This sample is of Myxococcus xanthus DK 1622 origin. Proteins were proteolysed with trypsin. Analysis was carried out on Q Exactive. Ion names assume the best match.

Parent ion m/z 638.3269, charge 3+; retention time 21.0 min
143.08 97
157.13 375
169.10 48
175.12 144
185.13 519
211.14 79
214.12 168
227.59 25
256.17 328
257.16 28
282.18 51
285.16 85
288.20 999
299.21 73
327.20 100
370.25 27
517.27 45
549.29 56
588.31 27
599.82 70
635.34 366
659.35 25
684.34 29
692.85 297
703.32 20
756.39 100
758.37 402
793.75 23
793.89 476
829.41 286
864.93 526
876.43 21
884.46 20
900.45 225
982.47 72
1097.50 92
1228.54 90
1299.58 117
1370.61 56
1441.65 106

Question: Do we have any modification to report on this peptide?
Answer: No.

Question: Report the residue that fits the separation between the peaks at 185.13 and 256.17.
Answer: The peaks are 71.04 apart, matching alanine (A) with residue mass 71.04.

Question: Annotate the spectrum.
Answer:
288.20: y2
864.93: y18^2+
185.13: b2
793.89: y16^2+
758.37: y15^2+
157.13: a2
635.34: y13^2+
256.17: b3
692.85: y14^2+
829.41: y17^2+
900.45: y19^2+
214.12: int AAA
175.12: y1
327.20: b4
756.39: y8
143.08: int AA
285.16: int AAAA
299.21: a4
599.82: y12^2+
549.29: y11^2+
169.10: int PA
517.27: y5
684.34: y14-NH3^2+
588.31: y6
659.35: y7
884.46: y9

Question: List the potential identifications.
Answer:
* LAAAAMDATGRQPAAGGDIR (confidence 99%)

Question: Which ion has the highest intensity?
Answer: What appears at m/z 288.20 is y2, namely the last 2 residues (IR), charge 1+.

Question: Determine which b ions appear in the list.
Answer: b2, b3 and b4.

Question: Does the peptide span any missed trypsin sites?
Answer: It contains 1, located after R11.